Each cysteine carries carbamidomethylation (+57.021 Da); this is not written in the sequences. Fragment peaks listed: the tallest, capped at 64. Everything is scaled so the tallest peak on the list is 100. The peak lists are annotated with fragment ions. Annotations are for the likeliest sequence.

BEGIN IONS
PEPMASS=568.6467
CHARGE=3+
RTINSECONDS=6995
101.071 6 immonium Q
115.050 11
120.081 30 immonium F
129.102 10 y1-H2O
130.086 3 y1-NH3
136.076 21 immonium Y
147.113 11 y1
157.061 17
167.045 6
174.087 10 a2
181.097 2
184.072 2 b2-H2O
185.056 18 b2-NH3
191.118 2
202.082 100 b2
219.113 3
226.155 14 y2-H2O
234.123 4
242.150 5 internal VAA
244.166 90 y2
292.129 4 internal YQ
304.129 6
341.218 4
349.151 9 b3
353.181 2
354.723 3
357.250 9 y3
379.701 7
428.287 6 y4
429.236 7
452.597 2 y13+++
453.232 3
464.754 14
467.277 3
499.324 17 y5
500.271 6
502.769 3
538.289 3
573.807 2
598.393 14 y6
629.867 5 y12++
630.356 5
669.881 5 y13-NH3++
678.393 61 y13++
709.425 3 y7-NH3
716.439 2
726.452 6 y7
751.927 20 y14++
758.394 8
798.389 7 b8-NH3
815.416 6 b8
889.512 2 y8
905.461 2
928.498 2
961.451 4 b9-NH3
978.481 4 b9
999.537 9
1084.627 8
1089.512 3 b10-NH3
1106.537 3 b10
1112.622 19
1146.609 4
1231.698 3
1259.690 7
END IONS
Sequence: SNFPARAAYQVAALPK (confident)
Mods: none; Molecular formula: C78H122N22O21; Theoretical neutral mass: 1702.9155 Da; Precursor mass error: +1.6 ppm; Explained intensity: 74%; Bonds covered: 11 of 15; Protein: 2-iminobutanoate/2-iminopropanoate deaminase (RIDA, P52758); Location: 102-117; Taxon: Homo sapiens

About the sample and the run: In terms of species, the sample is from Homo sapiens. Sample details: method: Q Exactive, LC-MS/MS. The proteins were cleaved with trypsin. Fragmented by HCD.